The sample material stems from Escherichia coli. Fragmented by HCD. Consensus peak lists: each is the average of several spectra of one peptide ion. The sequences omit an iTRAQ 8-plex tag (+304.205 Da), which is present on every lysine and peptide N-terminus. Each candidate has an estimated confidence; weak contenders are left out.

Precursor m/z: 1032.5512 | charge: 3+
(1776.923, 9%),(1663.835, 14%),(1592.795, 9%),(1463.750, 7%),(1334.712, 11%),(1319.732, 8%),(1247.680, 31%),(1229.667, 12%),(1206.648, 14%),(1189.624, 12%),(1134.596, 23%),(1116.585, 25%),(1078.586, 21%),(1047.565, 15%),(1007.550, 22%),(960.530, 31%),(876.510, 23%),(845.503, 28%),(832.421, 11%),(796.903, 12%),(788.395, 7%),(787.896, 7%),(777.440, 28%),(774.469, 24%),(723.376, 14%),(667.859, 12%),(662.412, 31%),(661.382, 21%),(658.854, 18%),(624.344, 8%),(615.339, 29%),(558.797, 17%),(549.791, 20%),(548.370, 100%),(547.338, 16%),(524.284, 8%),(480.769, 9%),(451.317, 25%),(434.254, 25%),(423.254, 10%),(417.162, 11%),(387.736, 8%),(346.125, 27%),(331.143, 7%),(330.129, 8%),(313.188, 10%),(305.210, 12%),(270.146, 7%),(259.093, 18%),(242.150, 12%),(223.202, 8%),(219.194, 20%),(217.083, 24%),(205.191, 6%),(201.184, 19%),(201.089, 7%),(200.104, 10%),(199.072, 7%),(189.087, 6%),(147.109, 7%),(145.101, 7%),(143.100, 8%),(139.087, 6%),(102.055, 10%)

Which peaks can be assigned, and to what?
- 451.317: y1
- 548.370: y2
- 662.412: y3
- 777.440: y4
- 876.510: y5
- 1007.550: y6
- 1078.586: y7
- 1206.648: y8
- 1319.732: y9
- 434.254: b1
- 547.338: b2
- 661.382: b3
- 774.469: b4
- 845.503: b5
- 960.530: b6
- 1047.565: b7
- 1134.596: b8
- 1247.680: b9
- 1334.712: b10
- 1463.750: b11
- 1592.795: b12
- 1663.835: b13
- 1776.923: b14
- 1189.624: y8-17
- 1116.585: b8-18
- 1229.667: b9-18
- 189.087: int SE-28
- 199.072: int SE-18
- 200.104: int QA
- 201.089: int EA
- 217.083: int SE
- 242.150: int IQ
- 259.093: int EE
- 313.188: int IQA
- 330.129: int EEA
- 331.143: int QAM
- 346.125: int SEE
- 417.162: int SEEA
- 102.055: imm. E
- 305.210: whole tag

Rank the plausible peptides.
1. ELNLADSSLSEEALIQAMVDNPK, probability 0.99

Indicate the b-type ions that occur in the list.
b1, b2, b3, b4, b5, b6, b7, b8, b9, b10, b11, b12, b13 and b14.

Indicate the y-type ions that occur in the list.
y1, y2, y3, y4, y5, y6, y7, y8 and y9.

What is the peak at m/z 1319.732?
m/z 1319.732 is labelled y9, which refers to the last 9 residues (IQAMVDNPK), charge 1+.

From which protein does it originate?
Uncharacterized protein YfgD (yfgD, P76569), residues 70 to 92.